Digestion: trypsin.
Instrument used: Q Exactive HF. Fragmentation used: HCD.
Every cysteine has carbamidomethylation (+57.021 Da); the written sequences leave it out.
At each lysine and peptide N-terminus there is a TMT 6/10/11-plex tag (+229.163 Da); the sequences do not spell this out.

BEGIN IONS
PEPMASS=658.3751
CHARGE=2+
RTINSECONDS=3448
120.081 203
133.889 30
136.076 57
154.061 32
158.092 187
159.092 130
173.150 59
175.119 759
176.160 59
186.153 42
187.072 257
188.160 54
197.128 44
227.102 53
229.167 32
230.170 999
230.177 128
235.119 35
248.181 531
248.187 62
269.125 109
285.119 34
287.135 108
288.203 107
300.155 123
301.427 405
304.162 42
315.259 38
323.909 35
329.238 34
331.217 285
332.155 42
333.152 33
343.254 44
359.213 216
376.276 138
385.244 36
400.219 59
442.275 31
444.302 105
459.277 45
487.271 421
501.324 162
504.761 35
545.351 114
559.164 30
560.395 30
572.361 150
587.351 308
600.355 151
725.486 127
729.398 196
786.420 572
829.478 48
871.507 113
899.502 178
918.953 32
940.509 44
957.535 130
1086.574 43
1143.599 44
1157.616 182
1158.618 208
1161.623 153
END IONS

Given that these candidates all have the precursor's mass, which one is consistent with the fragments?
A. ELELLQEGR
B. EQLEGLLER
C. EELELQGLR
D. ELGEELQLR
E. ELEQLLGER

B - EQLEGLLER.

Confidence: high, 99%
Assignments: 158.092 [y_1-NH3]; 175.119 [y_1]; 187.072 [int EG]; 230.170 [cleaved tag]; 287.135 [y_2-NH3]; 300.155 [int LEG]; 304.162 [y_2]; 331.217 [a_1]; 359.213 [b_1]; 400.219 [y_3-NH3]; 459.277 [a_2]; 487.271 [b_2]; 572.361 [a_3]; 587.351 [y_5]; 600.355 [b_3]; 729.398 [b_4]; 786.420 [b_5]; 829.478 [y_7]; 871.507 [a_6]; 899.502 [b_6]; 940.509 [y_8-NH3]; 957.535 [y_8]